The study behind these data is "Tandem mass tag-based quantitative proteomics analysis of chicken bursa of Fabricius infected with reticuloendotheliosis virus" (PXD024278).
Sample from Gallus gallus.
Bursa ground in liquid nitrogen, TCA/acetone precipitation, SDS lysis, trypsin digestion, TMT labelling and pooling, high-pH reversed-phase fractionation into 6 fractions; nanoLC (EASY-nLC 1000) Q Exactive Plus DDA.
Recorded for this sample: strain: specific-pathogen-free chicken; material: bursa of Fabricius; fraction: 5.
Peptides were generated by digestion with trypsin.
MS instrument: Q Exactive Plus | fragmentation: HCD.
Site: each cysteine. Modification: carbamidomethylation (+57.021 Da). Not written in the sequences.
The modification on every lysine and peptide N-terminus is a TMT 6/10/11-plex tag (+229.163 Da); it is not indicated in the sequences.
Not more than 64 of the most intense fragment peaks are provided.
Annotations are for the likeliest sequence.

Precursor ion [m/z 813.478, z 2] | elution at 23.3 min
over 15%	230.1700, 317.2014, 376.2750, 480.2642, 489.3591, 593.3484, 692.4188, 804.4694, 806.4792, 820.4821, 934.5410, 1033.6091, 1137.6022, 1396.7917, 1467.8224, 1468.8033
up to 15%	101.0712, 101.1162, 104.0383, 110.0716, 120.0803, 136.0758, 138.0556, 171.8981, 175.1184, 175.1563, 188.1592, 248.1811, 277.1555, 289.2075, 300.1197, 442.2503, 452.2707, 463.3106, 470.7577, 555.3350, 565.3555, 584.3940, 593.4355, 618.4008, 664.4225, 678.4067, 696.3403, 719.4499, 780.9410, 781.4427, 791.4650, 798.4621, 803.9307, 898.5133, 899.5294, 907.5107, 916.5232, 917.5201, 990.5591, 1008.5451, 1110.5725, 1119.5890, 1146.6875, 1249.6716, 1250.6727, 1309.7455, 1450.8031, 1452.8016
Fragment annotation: 230.17 (intact tag); 376.28 (y1); 593.35 (b3); 692.42 (b4); 480.26 (b2); 934.54 (y6); 489.36 (y2); 806.48 (y5); 317.20 (b1); 1033.61 (y7); 820.48 (b5); 804.47 (precursor-H2O++); 1137.60 (b8); 565.36 (a3); 1146.69 (y8); 719.45 (y4); 1309.75 (y9); 917.52 (y6-NH3); 289.21 (a1); 452.27 (a2); 618.40 (y3); 136.08 (immonium Y); 916.52 (y6-H2O); 1250.67 (b9); 1119.59 (b8-H2O); 907.51 (b6); 664.42 (a4); 1008.55 (b7); 101.07 (immonium Q); 277.16 (internal-YL)
Top candidate: SYLVQSTELK 99%
Monoisotopic mass: 1624.9442 Da
Explained intensity: 73%
Bond coverage: 9 of 9
From protein: Ras and Rab interactor 3 (RIN3, A0A8V0YYW2)
Protein's organism: Gallus gallus
Observed mass: 1624.941 Da